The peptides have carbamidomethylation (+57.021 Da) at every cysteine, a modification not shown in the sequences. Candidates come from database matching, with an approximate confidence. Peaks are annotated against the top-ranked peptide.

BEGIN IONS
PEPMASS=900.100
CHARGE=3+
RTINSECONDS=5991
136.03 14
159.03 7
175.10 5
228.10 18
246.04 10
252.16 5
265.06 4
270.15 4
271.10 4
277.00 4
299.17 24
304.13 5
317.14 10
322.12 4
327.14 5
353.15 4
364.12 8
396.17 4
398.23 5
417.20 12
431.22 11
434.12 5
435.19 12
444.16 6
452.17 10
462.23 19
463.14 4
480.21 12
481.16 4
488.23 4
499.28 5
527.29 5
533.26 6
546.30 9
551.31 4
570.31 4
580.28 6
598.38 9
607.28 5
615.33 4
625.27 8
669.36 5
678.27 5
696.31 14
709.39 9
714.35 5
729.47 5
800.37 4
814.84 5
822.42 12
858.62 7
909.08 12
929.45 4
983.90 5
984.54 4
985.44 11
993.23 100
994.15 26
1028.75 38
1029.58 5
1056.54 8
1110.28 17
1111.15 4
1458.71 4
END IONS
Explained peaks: [(993.23, "y18 2+"), (1028.75, "y19 2+"), (299.17, "b4-H2O"), (462.23, "b5-H2O"), (228.10, "b3-H2O"), (1110.28, "y20 2+"), (696.31, "b7-H2O"), (136.03, "imm(Y)"), (480.21, "b5"), (822.42, "y6"), (909.08, "y16 2+"), (985.44, "y7"), (431.22, "y3"), (317.14, "b4"), (246.04, "b3"), (452.17, "a5"), (709.39, "y5"), (546.30, "y4"), (625.27, "b6-H2O"), (1056.54, "y8"), (858.62, "y15 2+"), (159.03, "b2"), (175.10, "y1"), (714.35, "b7"), (814.84, "y14 2+"), (481.16, "b5 M+1"), (463.14, "b5-H2O M+1"), (1458.71, "y12")]
Candidate: TGSAYYAPATSGIAMAEAYLYDQKR
Match probability: 0.99
Calculated monoisotopic mass: 2697.2745 Da
Intensity explained: 66%
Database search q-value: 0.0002
Protein: Malate dehydrogenase (mdh, A0A7Y7QVV7)
Location: 228-252
Precursor neutral mass: 2697.278 Da

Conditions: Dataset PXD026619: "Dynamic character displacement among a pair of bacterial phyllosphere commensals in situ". Species in the dataset: Rhizobium sp. Leaf68 and Sphingomonas sp. Leaf257. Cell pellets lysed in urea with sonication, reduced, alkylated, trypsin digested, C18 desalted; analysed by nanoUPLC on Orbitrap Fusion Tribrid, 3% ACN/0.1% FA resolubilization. The digesting enzyme was trypsin. How were the spectra acquired? On Orbitrap Fusion, using HCD. Low-resolution MS/MS; allow 0.5 m/z on fragment masses.